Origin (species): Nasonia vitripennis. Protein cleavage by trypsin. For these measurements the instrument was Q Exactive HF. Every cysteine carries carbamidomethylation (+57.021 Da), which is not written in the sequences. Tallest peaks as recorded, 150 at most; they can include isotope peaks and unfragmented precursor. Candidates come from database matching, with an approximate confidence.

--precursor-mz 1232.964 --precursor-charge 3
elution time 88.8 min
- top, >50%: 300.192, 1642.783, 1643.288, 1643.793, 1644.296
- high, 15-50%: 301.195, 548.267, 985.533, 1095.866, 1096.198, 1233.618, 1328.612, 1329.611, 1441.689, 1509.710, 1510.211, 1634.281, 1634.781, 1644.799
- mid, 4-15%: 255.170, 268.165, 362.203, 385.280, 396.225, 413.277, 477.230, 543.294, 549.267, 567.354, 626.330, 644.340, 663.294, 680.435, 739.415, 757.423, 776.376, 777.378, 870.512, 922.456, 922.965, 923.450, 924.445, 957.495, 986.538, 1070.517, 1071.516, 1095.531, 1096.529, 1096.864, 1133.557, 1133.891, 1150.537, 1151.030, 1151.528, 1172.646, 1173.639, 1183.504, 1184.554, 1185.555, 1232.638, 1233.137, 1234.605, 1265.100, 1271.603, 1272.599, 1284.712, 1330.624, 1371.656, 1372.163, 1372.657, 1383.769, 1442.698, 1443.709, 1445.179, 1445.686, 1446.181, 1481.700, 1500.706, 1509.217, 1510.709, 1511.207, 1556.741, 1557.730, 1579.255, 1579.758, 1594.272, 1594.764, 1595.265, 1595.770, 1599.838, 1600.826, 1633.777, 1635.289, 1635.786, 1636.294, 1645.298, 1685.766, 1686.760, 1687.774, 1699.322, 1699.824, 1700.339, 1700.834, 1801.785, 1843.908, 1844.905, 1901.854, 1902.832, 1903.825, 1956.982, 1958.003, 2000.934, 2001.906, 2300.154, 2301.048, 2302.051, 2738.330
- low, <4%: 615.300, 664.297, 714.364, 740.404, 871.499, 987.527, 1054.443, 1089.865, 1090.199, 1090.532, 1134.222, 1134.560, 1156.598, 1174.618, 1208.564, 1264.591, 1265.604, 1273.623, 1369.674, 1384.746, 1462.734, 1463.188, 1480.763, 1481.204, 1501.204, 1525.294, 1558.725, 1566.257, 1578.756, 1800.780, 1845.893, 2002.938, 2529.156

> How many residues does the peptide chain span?
Residue count: 36.

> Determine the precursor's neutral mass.
First m/z − 1.00728, then × 3: 3695.870 Da.

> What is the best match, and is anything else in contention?
SLVLPGIGAFTIIDGNKVTDEDIGSNFFLDADSAGK (confidence 0.99)

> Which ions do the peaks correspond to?
| m/z | ion |
|---|---|
| 362.203 | y4 |
| 477.230 | y5 |
| 548.267 | y6 |
| 663.294 | y7 |
| 776.376 | y8 |
| 923.450 | y9 |
| 1070.517 | y10 |
| 1184.554 | y11 |
| 1271.603 | y12 |
| 1328.612 | y13 |
| 1441.689 | y14 |
| 1556.741 | y15 |
| 1685.766 | y16 |
| 1800.780 | y17 |
| 1901.854 | y18 |
| 2000.934 | y19 |
| 1150.537 | y22^2 |
| 1264.591 | y24^2 |
| 1371.656 | y26^2 |
| 1445.179 | y27^2 |
| 1509.217 | y29^2 |
| 1594.272 | y31^2 |
| 1642.783 | y32^2 |
| 1699.322 | y33^2 |
| 300.192 | b3 |
| 413.277 | b4 |
| 567.354 | b6 |
| 680.435 | b7 |
| 1500.706 | y29-NH3^2 |
| 1633.777 | y32-H2O^2 |
| 1634.281 | y32-NH3^2 |
| 385.280 | a4 |
| 268.165 | int. LPG |
| 396.225 | int. PGIGA |
| 543.294 | int. PGIGAF |
| 301.195 | b3+i |
| 549.267 | y6+i |
| 664.297 | y7+i |
| 777.378 | y8+i |
| 1071.516 | y10+i |
| 1151.030 | y22^2+i |
| 1151.528 | y22^2+2i |
| 1185.555 | y11+i |
| 1265.100 | y24^2+i |
| 1265.604 | y24^2+2i |
| 1272.599 | y12+i |
| 1329.611 | y13+i |
| 1330.624 | y13+2i |
| 1372.163 | y26^2+i |
| 1372.657 | y26^2+2i |
| 1442.698 | y14+i |
| 1443.709 | y14+2i |
| 1445.686 | y27^2+i |
| 1446.181 | y27^2+2i |
| 1501.204 | y29-NH3^2+i |
| 1509.710 | y29^2+i |
| 1510.211 | y29^2+2i |
| 1510.709 | y29^2+3i |
| 1594.764 | y31^2+i |
| 1595.265 | y31^2+2i |
| 1595.770 | y31^2+3i |
| 1634.781 | y32-NH3^2+i |
| 1635.289 | y32-NH3^2+2i |
| 1635.786 | y32-NH3^2+3i |
| 1643.288 | y32^2+i |
| 1643.793 | y32^2+2i |
| 1644.296 | y32^2+3i |
| 1686.760 | y16+i |
| 1687.774 | y16+2i |
| 1699.824 | y33^2+i |
| 1700.339 | y33^2+2i |
| 1700.834 | y33^2+3i |
| 1801.785 | y17+i |

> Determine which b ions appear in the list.
b3, b4, b6 and b7.

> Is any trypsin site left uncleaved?
Number missed: 1, directly after K17.

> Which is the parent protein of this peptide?
NEDD8-activating enzyme E1 regulatory subunit (100123828, A0A7M7IU89), residues 53 to 88.

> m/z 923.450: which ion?
The peak at m/z 923.450 belongs to y9, i.e. the last 9 residues (FLDADSAGK), charge 1+.